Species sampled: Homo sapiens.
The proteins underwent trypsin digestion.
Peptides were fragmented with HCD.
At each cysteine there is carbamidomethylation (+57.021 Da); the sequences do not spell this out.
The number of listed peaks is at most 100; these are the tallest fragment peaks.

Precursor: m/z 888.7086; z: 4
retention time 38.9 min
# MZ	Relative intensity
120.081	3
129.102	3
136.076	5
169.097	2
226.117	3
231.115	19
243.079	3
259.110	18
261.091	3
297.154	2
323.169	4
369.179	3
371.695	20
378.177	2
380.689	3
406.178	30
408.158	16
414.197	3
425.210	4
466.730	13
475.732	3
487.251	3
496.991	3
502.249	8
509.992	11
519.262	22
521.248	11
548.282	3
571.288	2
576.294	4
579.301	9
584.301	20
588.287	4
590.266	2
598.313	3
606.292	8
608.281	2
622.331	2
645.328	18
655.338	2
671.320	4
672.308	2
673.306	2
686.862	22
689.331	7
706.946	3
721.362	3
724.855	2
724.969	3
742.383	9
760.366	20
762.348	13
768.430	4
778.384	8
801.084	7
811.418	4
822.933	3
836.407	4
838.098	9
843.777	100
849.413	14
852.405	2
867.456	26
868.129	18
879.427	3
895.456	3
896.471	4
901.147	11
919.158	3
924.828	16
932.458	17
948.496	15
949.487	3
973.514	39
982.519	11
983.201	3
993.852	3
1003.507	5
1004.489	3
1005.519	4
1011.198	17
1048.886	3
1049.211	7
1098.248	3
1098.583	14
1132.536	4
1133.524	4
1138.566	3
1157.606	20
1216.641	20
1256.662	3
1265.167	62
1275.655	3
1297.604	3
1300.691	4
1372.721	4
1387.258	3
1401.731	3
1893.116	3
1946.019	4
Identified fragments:
* 1157.606 = y10
* 579.301 = y10^2
* 1372.721 = y12 +SK
* 686.862 = y12^2
* 896.471 = y16^2
* 1946.019 = y18 +PG
* 973.514 = y18^2
* 1216.641 = y23^2
* 811.418 = y23^3
* 1265.167 = y24^2 +P
* 843.777 = y24^3
* 1300.691 = y25^2 +A
* 867.456 = y25^3
* 901.147 = y26^3 +T
* 924.828 = y27^3 +A
* 948.496 = y28^3 +A
* 1011.198 = y30^3 +ST
* 1048.886 = y31^3 +L
* 261.091 = b2 +(+42.01)-SM
* 408.158 = b3 +F
* 521.248 = b4 +L
* 608.281 = b5 +S
* 852.405 = b17^2
* 129.102 = y1-18
* 742.383 = y13-17^2
* 1256.662 = y24-17^2
* 243.079 = b2-18
* 590.266 = b5-18
* 762.348 = b7-18
* 169.097 = internal AP
* 226.117 = internal PQ
* 323.169 = internal PPQ
* 369.179 = internal PPSS
* 487.251 = internal PSSSK
* 584.301 = internal PPSSSK
* 689.331 = internal PNSSFR
* 120.081 = Imm-F
Matches:
1. (+42.01)-SMFLSTAATAPPSSSKPGPPPQSKPNSSFRPPQK	highly likely, 90%
PTMs: acetylation on the N-terminus
Elemental formula: C157H247N43O49S
Theoretical neutral mass: 3550.7879 Da
Intensity explained: 54%
Bond coverage: 15 of 33
Taxon: Homo sapiens
Measured neutral mass: 3550.805 Da
Order not fixed by the main ion series: S1-M2, P12-K16, P19-Q22, S23-K24, P25-K34